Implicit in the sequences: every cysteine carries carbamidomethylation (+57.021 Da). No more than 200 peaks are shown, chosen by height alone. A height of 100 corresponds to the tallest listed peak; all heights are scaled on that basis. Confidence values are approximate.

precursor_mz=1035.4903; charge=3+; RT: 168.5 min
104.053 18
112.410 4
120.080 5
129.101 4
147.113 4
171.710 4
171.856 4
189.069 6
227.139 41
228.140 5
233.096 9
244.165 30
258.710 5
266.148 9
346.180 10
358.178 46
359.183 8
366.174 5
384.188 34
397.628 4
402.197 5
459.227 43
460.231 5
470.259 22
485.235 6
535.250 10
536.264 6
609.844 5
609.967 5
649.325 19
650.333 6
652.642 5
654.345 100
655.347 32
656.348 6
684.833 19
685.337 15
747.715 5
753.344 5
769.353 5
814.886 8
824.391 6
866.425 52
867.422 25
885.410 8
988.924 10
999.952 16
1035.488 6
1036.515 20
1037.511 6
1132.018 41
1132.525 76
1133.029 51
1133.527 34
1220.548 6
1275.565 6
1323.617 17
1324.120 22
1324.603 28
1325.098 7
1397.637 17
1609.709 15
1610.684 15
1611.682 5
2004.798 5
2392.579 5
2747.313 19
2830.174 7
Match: (+42.01)-ALMTPGTGAPPAPGDFSGEGSQGLPDPSPEPK
Confidence in the match: very likely
Elemental formula: C135H206N34O48S; Mass error: +1.5 ppm; Backbone bonds with an ion: 9 of 31; Organism: Homo sapiens; Residues whose order the peaks leave open: A1-L2, P5-A9, P10-L24, P25-D26, P27-S28, P29-E30
Fragment ions:
y1	147.113
y2	244.165
y4	470.259
y6	654.345
y8	866.425
y23(2+)	1132.018
y28(2+)	1323.617
y29	2747.313
b2	227.139
b3	358.178
b4	459.227
y1-18	129.101
b9-18	824.391
precursor(3+)	1035.488
internal MT	233.096
internal APP	266.148
internal LMT	346.180
internal PGTGA	384.188
internal PPAPGD	535.250
M immonium	104.053
F immonium	120.080
b3 iso1	359.183
b4 iso1	460.231
y6 iso1	655.347
y6 iso2	656.348
y8 iso1	867.422
y23(2+) iso1	1132.525
y23(2+) iso2	1133.029
y23(2+) iso3	1133.527
y28(2+) iso1	1324.120

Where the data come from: Sample source (organism): Homo sapiens. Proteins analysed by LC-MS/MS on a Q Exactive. Fragmentation was carried out by HCD.